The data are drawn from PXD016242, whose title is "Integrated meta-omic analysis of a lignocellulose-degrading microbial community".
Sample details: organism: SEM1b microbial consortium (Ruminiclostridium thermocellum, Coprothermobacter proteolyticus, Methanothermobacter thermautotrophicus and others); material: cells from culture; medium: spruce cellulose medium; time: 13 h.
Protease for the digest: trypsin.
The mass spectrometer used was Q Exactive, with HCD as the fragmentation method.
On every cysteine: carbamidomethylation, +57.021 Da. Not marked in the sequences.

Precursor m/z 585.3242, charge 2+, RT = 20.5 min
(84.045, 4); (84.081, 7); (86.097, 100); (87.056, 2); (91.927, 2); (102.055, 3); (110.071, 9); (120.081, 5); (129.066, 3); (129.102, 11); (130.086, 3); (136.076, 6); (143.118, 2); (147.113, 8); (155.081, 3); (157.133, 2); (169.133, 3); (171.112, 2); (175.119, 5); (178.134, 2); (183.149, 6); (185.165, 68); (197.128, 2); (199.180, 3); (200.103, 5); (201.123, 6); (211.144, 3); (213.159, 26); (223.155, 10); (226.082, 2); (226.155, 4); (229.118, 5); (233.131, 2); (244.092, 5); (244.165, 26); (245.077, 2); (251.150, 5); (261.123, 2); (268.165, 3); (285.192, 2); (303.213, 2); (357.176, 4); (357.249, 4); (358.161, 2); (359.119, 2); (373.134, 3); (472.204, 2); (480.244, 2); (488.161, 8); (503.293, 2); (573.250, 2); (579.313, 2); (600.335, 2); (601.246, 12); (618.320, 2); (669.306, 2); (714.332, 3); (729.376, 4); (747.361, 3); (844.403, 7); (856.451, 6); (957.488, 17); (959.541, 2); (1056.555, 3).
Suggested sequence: IVLDENEIPK
Estimated confidence: secure, 99%
Error: -0.1 ppm; Cleavages seen: 8 of 9; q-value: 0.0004; From protein: Tryptophan synthase beta chain 2 (trpB2, O27520); Residues: 5-14; Measured neutral mass: 1168.634 Da; Order taken from the database: N6-E7
Annotated peaks:
  147.113 y1
  244.165 y2
  357.249 y3
  600.335 y5
  729.376 y6
  844.403 y7
  957.488 y8
  1056.555 y9
  213.159 b2
  129.102 y1-H2O
  130.086 y1-NH3
  226.155 y2-H2O
  185.165 a2
  183.149 internal IP-CO
  201.123 internal LD-CO
  211.144 internal IP
  226.082 internal EN-H2O
  229.118 internal LD
  244.092 internal EN
  245.077 internal DE
  357.176 internal NEI
  358.161 internal LDE
  359.119 internal DEN
  373.134 internal ENE
  472.204 internal LDEN
  488.161 internal DENE
  84.045 Imm-E-H2O
  84.081 Imm-K-NH3
  86.097 Imm-L/I
  87.056 Imm-N
  102.055 Imm-E